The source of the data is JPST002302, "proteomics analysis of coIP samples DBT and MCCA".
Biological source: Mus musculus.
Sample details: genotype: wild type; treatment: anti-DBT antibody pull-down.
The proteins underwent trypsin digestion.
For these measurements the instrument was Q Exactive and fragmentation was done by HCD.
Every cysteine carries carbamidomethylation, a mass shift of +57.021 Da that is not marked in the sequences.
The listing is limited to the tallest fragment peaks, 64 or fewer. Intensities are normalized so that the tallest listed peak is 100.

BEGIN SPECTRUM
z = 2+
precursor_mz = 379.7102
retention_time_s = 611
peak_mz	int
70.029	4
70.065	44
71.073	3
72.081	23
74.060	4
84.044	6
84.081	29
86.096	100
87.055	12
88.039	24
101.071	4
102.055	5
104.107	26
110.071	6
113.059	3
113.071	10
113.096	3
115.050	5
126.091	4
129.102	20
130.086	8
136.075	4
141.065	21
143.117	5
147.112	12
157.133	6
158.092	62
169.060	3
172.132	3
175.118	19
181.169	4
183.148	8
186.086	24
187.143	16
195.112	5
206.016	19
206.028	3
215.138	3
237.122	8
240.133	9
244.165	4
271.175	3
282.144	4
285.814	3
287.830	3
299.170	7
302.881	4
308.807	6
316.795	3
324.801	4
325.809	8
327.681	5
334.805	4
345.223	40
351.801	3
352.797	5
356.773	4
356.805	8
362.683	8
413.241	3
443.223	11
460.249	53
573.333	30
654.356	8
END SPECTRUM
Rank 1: NALN[+0.9840]GIR (0.95)
Modifications: deamidation on N4; Elemental formula: C31H55N11O11; Monoisotopic mass: 757.4083 Da; Precursor mass error: -3.2 ppm; Intensity explained: 45%; Observed mass: 757.406 Da
Peaks accounted for:
- immonium L/I, 86.096
- a1, 87.055
- a2, 158.092
- b2-NH3, 169.060
- y1, 175.118
- b2, 186.086
- a3, 271.175
- b3-NH3, 282.144
- b3, 299.170
- y3, 345.223
- y4-NH3, 443.223
- y4, 460.249
- y5, 573.333